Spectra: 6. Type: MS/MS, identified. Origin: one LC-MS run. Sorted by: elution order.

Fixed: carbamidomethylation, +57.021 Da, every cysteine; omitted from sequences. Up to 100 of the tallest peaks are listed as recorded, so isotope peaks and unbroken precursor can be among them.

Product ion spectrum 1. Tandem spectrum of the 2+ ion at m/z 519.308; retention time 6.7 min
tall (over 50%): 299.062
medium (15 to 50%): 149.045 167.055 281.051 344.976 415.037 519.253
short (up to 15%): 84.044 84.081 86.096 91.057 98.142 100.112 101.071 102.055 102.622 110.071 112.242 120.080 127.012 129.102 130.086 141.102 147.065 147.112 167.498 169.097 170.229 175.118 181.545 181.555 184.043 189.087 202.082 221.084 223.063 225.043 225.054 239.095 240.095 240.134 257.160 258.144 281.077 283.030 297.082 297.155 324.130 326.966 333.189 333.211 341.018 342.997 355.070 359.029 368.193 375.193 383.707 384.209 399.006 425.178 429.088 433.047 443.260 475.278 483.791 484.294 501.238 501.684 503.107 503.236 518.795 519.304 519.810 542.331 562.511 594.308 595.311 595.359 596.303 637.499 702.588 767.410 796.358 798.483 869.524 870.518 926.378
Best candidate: APAQKVPAQK
How sure: strong
Could also be: nothing close
Modifications: none | Formula: C46H80N14O13 | Taxon: Homo sapiens
Labelled peaks: imm Q-NH3 (84.044) | imm K-NH3 (84.081) | imm Q (101.071) | y1-H2O+ (129.102) | y1-NH3+ (130.086) | a2+ (141.102) | y1+ (147.112) | b2+ (169.097) | b3+ (240.134) | y2-H2O+ (257.160) | y2-NH3+ (258.144) | b4+ (368.193) | y4+ (443.260) | y9-NH3++ (475.278) | y9++ (483.791) | y9++ isotope (484.294) | parent++ (519.304) | parent++ isotope (519.810) | y5+ (542.331) | b6+ (595.359) | y7+ (798.483) | y8+ (869.524)

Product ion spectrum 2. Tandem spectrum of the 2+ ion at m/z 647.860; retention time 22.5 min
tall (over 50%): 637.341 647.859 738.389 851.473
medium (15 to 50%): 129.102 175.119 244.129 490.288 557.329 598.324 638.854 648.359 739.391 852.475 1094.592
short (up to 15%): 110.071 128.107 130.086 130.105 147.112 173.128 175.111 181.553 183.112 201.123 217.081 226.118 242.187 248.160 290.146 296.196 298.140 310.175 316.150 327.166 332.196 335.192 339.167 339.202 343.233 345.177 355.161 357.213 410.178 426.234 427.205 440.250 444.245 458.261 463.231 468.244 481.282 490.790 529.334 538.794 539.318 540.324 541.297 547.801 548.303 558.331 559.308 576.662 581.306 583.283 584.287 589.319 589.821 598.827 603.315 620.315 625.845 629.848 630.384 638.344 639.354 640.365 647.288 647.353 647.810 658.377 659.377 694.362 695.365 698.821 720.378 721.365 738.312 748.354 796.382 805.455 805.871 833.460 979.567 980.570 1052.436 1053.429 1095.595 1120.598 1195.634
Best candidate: VTDKLTPIHDR
How sure: very strong
Could also be: nothing close
Modifications: none | Formula: C56H95N17O18 | Taxon: Homo sapiens
Labelled peaks: imm H (110.071) | a2+ (173.128) | y1+ (175.119) | b2-H2O+ (183.112) | b2+ (201.123) | int TD (217.081) | int KL (242.187) | int DK (244.129) | y2+ (290.146) | b3-H2O+ (298.140) | b3+ (316.150) | int TDK-H2O (327.166) | int KLT (343.233) | int TDK (345.177) | int DKL (357.213) | y3-NH3+ (410.178) | y3+ (427.205) | b4+ (444.245) | int TDKL (458.261) | int PIHD (463.231) | y8-H2O++ (481.282) | y8++ (490.288) | y8++ isotope (490.790) | a5+ (529.334) | y9-H2O++ (538.794) | b5-H2O+ (539.318) | b5-H2O+ isotope (540.324) | y9++ (547.801) | y9++ isotope (548.303) | b5+ (557.329) | b5+ isotope (558.331) | y10-H2O++ (589.319) | y10-H2O++ isotope (589.821) | y10++ (598.324) | y10++ isotope (598.827) | y5-NH3+ (620.315) | a6+ (630.384) | y5+ (637.341) | y5+ isotope (638.344) | parent-H2O++ (638.854) | parent-H2O++ isotope (639.354) | parent++ (647.859) | parent++ isotope (648.359) | b6+ (658.377) | b6+ isotope (659.377) | y6-H2O+ (720.378) | y6-NH3+ (721.365) | y6+ (738.389) | y6+ isotope (739.391) | y7-H2O+ (833.460) | y7+ (851.473) | y7+ isotope (852.475) | y8+ (979.567) | y8+ isotope (980.570) | y9+ (1094.592) | y9+ isotope (1095.595) | b10+ (1120.598) | y10+ (1195.634)

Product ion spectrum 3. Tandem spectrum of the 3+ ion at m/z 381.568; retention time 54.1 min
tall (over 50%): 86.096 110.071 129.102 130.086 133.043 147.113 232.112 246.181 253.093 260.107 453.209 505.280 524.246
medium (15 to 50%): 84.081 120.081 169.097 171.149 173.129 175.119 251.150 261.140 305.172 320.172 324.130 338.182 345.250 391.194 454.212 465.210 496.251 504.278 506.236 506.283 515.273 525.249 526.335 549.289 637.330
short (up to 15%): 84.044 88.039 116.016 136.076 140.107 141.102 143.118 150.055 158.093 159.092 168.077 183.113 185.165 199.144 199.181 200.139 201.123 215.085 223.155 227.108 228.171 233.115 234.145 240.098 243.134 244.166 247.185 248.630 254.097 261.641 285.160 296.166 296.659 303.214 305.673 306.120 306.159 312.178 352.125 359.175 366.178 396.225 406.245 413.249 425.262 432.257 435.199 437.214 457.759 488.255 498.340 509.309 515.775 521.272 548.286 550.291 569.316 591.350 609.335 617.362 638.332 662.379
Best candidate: KGVQLLLSER
How sure: strong
Could also be: nothing close
Modifications: none | Formula: C50H91N15O15 | Taxon: Homo sapiens
Labelled peaks: imm E-H2O (84.044) | imm K-NH3 (84.081) | imm L/I (86.096) | y1-NH3+ (158.093) | b2-NH3+ (169.097) | y1+ (175.119) | y3+ (391.194) | b4-NH3+ (396.225) | b4+ (413.249) | a5+ (498.340) | y4+ (504.278) | b5-NH3+ (509.309) | b5+ (526.335) | y5+ (617.362)
Apparently also in the isolation window: SLHDALCVVK, charge 3, m/z 381.21; its peaks: y1+ (147.113) | b2+ (201.123) | y2+ (246.181) | b3+ (338.182) | y3+ (345.250) | b4+ (453.209) | y4+ (505.280) | b5+ (524.246) | b6+ (637.330)

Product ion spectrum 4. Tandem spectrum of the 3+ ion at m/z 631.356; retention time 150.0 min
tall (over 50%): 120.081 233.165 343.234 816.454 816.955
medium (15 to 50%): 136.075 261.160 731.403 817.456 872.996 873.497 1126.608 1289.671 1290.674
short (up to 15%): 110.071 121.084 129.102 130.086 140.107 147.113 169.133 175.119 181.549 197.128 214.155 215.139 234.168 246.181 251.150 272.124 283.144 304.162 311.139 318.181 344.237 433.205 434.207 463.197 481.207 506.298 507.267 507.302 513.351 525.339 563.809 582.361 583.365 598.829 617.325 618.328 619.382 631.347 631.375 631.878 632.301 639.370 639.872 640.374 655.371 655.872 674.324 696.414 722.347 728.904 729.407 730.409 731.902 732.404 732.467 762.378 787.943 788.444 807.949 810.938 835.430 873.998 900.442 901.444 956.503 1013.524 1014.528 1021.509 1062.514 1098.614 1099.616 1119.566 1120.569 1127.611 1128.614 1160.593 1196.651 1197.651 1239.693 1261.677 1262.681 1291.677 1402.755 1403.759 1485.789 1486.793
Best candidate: FLGLTERDVELLYPVK
How sure: very strong
Could also be: nothing close
Modifications: none | Formula: C89H142N20O25 | Taxon: Homo sapiens
Labelled peaks: imm F (120.081) | imm F isotope (121.084) | y1-H2O+ (129.102) | y1-NH3+ (130.086) | imm Y (136.075) | y1+ (147.113) | int PV-CO (169.133) | int PV (197.128) | int LT (215.139) | a2+ (233.165) | a2+ isotope (234.168) | y2+ (246.181) | b2+ (261.160) | b3+ (318.181) | y3+ (343.234) | y3+ isotope (344.237) | y4+ (506.298) | y4+ isotope (507.302) | y5+ (619.382) | y12++ (731.403) | y12++ isotope (731.902) | y12++ 2nd isotope (732.404) | y6+ (732.467) | y13++ (787.943) | y13++ isotope (788.444) | y14++ (816.454) | y14++ isotope (816.955) | y14++ 2nd isotope (817.456) | y15++ (872.996) | y15++ isotope (873.497) | y15++ 2nd isotope (873.998) | b10+ (1160.593)

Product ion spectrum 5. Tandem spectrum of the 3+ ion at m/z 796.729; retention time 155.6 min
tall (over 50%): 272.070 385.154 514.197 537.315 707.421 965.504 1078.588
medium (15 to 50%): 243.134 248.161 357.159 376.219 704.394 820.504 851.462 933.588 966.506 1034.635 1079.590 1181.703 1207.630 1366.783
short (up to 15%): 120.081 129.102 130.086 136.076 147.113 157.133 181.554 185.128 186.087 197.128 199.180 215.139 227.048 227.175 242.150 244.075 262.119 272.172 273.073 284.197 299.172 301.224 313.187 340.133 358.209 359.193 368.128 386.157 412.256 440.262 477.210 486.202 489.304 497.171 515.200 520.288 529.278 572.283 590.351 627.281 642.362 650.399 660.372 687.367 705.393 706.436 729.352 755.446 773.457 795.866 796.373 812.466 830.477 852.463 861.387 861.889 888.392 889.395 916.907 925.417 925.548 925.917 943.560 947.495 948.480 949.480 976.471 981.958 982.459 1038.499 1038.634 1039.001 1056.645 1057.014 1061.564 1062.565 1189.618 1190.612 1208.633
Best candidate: ALQLLQMYYEGRFPCLEEK
How sure: strong
Could also be: nothing close
Modifications: only the fixed ones | Formula: C108H166N26O31S2 | Taxon: Homo sapiens
Labelled peaks: imm F (120.081) | y1-H2O+ (129.102) | y1-NH3+ (130.086) | imm Y (136.076) | y1+ (147.113) | a2+ (157.133) | b2+ (185.128) | b3+ (313.187) | y13++ (861.387) | y13++ isotope (861.889) | y14-NH3++ (916.907) | y14++ (925.417) | y14++ isotope (925.917) | y15++ (981.958) | y15++ isotope (982.459) | y16++ (1038.499) | y16++ isotope (1039.001) | b17++ (1057.014)
Apparently also in the isolation window: LLGQFTLIGIPPAPR, charge 2, m/z 796.98; its peaks: b2+ (227.175) | y2+ (272.172) | b3+ (284.197) | b4+ (412.256) | y4+ (440.262) | y5+ (537.315) | y6+ (650.399) | b6+ (660.372) | y7+ (707.421) | b7+ (773.457) | y8+ (820.504) | y9+ (933.588) | b9+ (943.560) | y10+ (1034.635) | b10+ (1056.645) | y11+ (1181.703) | y13+ (1366.783)

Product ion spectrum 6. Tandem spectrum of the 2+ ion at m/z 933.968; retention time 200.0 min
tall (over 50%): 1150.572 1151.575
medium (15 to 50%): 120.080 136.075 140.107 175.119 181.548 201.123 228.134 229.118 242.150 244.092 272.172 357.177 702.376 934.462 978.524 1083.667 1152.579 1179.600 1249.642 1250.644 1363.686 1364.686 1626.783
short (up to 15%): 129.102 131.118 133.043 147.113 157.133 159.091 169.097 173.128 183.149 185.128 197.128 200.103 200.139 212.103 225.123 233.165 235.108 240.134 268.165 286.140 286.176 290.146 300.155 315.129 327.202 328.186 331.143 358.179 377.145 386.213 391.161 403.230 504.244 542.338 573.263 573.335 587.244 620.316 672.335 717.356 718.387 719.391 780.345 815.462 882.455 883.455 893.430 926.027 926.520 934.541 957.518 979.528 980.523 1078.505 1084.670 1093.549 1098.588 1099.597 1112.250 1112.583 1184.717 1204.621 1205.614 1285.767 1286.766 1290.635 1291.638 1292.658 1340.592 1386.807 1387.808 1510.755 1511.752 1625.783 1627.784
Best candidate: LQDFNVGDYIEAVLDR
How sure: very strong
Could also be: nothing close
Modifications: none | Formula: C83H127N21O28 | Taxon: Homo sapiens
Labelled peaks: imm F (120.080) | imm Y (136.075) | y1+ (175.119) | b2-NH3+ (225.123) | b2+ (242.150) | y2+ (290.146) | int EAV (300.155) | int VLD (328.186) | b3+ (357.177) | b3+ isotope (358.179) | int DFN (377.145) | int QDF (391.161) | y3+ (403.230) | b4+ (504.244) | y5+ (573.335) | y6+ (702.376) | b6+ (717.356) | y7+ (815.462) | y8+ (978.524) | y8+ isotope (979.528) | y8+ 2nd isotope (980.523) | y9+ (1093.549) | y10+ (1150.572) | y10+ isotope (1151.575) | y10+ 2nd isotope (1152.579) | y11+ (1249.642) | y11+ isotope (1250.644) | y12+ (1363.686) | y12+ isotope (1364.686) | y13+ (1510.755) | y13+ isotope (1511.752) | y14+ (1625.783) | y14+ isotope (1626.783) | y14+ 2nd isotope (1627.784)

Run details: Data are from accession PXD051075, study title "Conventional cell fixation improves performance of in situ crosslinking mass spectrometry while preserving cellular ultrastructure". The study covers Escherichia coli and Homo sapiens. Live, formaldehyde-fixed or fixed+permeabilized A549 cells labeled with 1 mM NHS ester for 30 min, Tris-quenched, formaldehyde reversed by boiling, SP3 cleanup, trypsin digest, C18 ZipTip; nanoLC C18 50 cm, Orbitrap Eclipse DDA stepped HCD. Experimental condition: strain: A549; material: cells; treatment: no fixation; dose: 1 mM labeling reagent; time: 30 min labeling; medium: Ham's F-12K with 10% FBS. Proteins were cut into peptides with trypsin. Fragmentation was carried out by HCD, with Orbitrap Eclipse as the instrument.